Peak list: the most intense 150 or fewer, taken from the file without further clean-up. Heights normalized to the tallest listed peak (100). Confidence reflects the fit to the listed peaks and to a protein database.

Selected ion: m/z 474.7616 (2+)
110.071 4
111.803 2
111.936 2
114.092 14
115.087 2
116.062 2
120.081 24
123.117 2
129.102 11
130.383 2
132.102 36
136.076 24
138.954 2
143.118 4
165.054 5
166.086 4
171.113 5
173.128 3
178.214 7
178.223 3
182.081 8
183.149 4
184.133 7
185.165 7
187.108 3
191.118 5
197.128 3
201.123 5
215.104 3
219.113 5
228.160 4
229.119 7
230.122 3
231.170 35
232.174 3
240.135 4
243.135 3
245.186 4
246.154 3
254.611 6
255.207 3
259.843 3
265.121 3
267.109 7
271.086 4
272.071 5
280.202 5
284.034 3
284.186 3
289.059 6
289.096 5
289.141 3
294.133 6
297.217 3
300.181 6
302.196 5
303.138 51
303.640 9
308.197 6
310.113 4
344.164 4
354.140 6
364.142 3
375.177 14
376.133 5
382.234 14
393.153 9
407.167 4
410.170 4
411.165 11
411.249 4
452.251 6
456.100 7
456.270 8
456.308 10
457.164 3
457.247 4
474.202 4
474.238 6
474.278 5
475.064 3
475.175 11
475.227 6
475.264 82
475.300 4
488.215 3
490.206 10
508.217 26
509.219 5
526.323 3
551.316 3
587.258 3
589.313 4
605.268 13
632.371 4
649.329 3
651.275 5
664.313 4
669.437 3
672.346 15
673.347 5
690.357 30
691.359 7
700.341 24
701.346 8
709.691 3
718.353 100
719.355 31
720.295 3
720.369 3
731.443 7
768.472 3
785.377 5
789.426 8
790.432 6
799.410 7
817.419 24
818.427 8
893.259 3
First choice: EHSGPPIVI
How sure: near certain
Mass error: +1.1 ppm
Share of listed intensity explained: 49%
Backbone bonds with an ion: 7 of 8
Species: Homo sapiens
Stretches of unproven order: E1-H2
What each peak is: 132.10 -> y1, 231.17 -> y2, 267.11 -> b2, 354.14 -> b3, 411.17 -> b4, 508.22 -> b5, 254.61 -> b5^2, 605.27 -> b6, 303.14 -> b6^2, 718.35 -> b7, 817.42 -> b8, 114.09 -> y1-18, 393.15 -> b4-18, 490.21 -> b5-18, 587.26 -> b6-18, 294.13 -> b6-18^2, 700.34 -> b7-18, 799.41 -> b8-18, 690.36 -> a7, 789.43 -> a8, 308.20 -> PPI internal, 110.07 -> imm H, 232.17 -> y2 M+1, 303.64 -> b6^2 M+1, 509.22 -> b5 M+1, 691.36 -> a7 M+1, 701.35 -> b7-18 M+1, 719.36 -> b7 M+1, 790.43 -> a8 M+1, 818.43 -> b8 M+1

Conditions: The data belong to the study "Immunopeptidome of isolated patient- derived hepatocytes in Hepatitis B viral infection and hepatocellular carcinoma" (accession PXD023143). Biological source: Homo sapiens. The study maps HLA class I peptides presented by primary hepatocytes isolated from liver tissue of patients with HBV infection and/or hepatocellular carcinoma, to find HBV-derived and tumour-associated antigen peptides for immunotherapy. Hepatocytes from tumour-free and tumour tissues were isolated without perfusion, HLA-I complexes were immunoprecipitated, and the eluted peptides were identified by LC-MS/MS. Measurement was carried out with no protease digestion. For these measurements the instrument was Orbitrap Fusion Lumos and fragmentation was done by HCD.